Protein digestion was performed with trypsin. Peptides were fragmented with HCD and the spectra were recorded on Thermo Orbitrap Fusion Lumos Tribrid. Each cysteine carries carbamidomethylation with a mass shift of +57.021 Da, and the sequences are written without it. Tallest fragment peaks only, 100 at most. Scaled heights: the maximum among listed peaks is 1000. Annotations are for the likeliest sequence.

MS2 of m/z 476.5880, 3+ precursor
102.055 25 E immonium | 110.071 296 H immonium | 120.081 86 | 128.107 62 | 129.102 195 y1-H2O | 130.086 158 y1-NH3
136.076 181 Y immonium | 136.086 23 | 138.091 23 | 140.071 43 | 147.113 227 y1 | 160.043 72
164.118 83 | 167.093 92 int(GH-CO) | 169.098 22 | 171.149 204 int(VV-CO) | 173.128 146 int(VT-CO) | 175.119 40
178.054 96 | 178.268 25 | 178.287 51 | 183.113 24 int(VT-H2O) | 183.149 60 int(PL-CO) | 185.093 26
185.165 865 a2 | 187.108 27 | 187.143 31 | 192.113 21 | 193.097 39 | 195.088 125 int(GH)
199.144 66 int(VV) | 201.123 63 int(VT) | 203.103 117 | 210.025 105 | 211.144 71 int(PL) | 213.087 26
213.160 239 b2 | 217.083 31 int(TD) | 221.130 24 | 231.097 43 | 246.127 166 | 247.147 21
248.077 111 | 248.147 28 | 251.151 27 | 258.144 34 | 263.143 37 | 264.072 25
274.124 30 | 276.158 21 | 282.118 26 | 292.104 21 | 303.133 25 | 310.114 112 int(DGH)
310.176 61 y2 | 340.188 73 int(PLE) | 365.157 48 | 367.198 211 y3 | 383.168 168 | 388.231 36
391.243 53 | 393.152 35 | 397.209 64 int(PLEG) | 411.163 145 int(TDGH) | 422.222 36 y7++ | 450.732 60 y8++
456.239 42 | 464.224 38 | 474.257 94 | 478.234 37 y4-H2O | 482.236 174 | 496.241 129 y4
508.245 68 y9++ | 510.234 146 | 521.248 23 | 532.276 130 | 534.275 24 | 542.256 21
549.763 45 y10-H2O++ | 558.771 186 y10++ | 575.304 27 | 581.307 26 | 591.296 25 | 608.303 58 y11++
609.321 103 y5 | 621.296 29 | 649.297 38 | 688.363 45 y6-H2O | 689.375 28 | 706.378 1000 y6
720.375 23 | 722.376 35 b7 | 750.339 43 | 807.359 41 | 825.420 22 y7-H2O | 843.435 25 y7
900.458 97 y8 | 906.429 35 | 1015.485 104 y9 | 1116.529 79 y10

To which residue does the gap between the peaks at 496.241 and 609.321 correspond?
Delta = 113.080; match: leucine or isoleucine (L/I) (residue mass 113.084).

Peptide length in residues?
13 residues long.

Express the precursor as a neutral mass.
Neutral mass = 3 × (m/z − 1.00728) = 1426.742 Da.

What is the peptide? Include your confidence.
IVVTDGHPLEGYK, high

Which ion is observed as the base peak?
The signal at m/z 706.378 corresponds to y6, namely the last 6 residues (PLEGYK), charge 1+.

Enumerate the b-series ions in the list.
b2 and b7.